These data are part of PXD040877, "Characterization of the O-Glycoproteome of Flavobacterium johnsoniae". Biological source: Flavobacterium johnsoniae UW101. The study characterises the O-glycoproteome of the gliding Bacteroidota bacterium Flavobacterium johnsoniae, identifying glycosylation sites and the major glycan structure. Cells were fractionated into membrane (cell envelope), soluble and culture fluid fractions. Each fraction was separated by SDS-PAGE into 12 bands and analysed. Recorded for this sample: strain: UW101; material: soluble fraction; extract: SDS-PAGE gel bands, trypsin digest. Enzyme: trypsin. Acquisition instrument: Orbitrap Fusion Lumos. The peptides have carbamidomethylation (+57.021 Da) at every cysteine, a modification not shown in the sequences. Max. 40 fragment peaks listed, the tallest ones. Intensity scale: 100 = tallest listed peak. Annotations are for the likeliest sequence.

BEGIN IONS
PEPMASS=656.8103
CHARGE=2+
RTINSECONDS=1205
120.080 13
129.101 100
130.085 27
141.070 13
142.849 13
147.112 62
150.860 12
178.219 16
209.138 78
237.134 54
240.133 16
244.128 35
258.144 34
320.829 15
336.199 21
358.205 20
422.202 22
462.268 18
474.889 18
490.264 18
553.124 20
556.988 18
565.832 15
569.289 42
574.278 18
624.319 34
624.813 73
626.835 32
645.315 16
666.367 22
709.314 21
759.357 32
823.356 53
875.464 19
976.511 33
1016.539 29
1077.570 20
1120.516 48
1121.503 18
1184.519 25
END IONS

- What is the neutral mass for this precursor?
  1311.606 Da, i.e. (m/z − 1.00728) × 2.

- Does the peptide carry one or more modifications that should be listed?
  Yes. Reportable: oxidation on M9.

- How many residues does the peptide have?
  11 amino acid residues.

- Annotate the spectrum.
  - y1-H2O, 129.101
- prec-CH4SO++, 624.813
- y1, 147.112
- y7, 823.356
- y10-CH4SO, 1120.516
- b2, 244.128
- y2-NH3, 258.144
- y7-CH4SO, 759.357
- y1-NH3, 130.085
- y10, 1184.519
- y3, 422.202
- y6, 709.314
- y3-CH4SO, 358.205
- a4, 462.268
- b4, 490.264
- y5-CH4SO, 574.278
- y6-CH4SO, 645.315
- imm(F), 120.080

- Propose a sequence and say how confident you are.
  KDFVNASEM[Oxidation]QK
Estimated probability: 99%

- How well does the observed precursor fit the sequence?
  We calculate m/z 656.8137, so the error is -5.2 ppm.